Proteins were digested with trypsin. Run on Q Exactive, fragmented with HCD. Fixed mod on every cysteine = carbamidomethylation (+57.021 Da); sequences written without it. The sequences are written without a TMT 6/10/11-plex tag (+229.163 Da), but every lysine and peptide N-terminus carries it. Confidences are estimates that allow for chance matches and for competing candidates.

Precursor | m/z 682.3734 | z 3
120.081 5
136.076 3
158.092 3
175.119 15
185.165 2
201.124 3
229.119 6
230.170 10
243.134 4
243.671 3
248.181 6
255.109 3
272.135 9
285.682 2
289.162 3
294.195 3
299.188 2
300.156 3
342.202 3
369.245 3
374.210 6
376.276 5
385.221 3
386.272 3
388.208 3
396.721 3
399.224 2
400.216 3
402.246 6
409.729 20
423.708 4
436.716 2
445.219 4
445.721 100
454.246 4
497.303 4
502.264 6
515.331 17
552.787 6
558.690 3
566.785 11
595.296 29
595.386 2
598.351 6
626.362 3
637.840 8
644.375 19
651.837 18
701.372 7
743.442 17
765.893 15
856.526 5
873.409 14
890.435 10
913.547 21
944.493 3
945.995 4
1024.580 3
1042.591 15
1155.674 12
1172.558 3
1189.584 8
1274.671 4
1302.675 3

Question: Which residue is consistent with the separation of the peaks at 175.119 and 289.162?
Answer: The gap equals 114.043 and corresponds to asparagine (N), which has a residue mass of 114.043.

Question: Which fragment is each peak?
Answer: 175.12 = y1, 289.16 = y2, 402.25 = y3, 515.33 = y4, 644.38 = y5, 743.44 = y6, 856.53 = y7, 913.55 = y8, 1042.59 = y9, 1155.67 = y10, 386.27 = b1, 388.21 = b4++, 890.44 = b5, 445.72 = b5++, 502.26 = b6++, 566.79 = b7++, 1189.58 = b8, 595.30 = b8++, 1302.68 = b9, 651.84 = b9++, 701.37 = b10++, 765.89 = b11++, 158.09 = y1-NH3, 272.14 = y2-NH3, 385.22 = y3-NH3, 626.36 = y5-H2O, 1024.58 = y9-H2O, 497.30 = b2-NH3, 598.35 = b3-NH3, 299.19 = b3-H2O++, 873.41 = b5-NH3, 436.72 = b5-H2O++, 1172.56 = b8-NH3, 1274.67 = a9, 201.12 = DI-CO internal, 229.12 = DI internal, 243.13 = IE internal, 300.16 = IEG internal, 342.20 = LVE internal, 399.22 = EGLV internal, 230.17 = whole tag

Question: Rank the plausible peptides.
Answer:
1. RQTCDIEGLVELLNR (0.99)

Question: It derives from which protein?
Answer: Regulator of G-protein signaling 14 (RGS14, O43566), residues 493 to 507.

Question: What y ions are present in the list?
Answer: y1, y2, y3, y4, y5, y6, y7, y8, y9 and y10.

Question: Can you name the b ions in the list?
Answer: b1, b4, b5, b6, b7, b8, b9, b10 and b11.